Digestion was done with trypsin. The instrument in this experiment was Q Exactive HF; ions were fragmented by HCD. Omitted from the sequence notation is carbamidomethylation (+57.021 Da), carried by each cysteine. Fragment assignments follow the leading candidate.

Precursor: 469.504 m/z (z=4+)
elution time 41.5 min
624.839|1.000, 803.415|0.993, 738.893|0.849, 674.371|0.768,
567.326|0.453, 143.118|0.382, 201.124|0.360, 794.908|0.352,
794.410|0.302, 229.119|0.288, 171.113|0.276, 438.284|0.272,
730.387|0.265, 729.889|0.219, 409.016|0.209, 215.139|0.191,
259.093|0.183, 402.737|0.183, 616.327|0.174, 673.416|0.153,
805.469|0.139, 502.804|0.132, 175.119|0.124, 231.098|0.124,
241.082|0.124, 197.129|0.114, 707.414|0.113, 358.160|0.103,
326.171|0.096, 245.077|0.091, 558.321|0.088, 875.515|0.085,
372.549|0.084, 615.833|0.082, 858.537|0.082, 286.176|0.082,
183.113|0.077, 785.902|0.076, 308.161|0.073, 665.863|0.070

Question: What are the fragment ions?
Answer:
ion	m/z
y1 +R	175.119
y7²⁺	438.284
y8²⁺ +E	502.804
y9²⁺ +E	567.326
y10²⁺ +D	624.839
y11²⁺ +V	674.371
y12²⁺ +E	738.893
y13²⁺ +E	803.415
b2 +VA	171.113
b14²⁺	794.410
y5-NH3	673.416
y7-NH3	858.537
y9-H2O²⁺	558.321
y10-H2O²⁺	615.833
y10-NH3²⁺	616.327
y11-NH3²⁺	665.863
y12-H2O²⁺	729.889
y12-NH3²⁺	730.387
y13-NH3²⁺	794.908
a2	143.118
internal-VE-CO	201.124
internal-VE	229.119
internal-EE-CO	231.098
internal-EE-H2O	241.082
internal-DE	245.077
internal-EE	259.093
internal-VEE	358.160

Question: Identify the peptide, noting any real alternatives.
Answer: VAVEEVDEEGKFVRLR
Confidence in the match: 99%

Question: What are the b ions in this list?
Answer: b2 and b14.

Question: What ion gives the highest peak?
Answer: m/z 624.839 represents y10²⁺, namely the last 10 residues (DEEGKFVRLR), charge 2+.

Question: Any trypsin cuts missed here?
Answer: The sequence shows 2: after K11 and R14.

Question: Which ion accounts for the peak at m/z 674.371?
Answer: m/z 674.371 is assigned as y11²⁺, that is, the last 11 residues (VDEEGKFVRLR), charge 2+.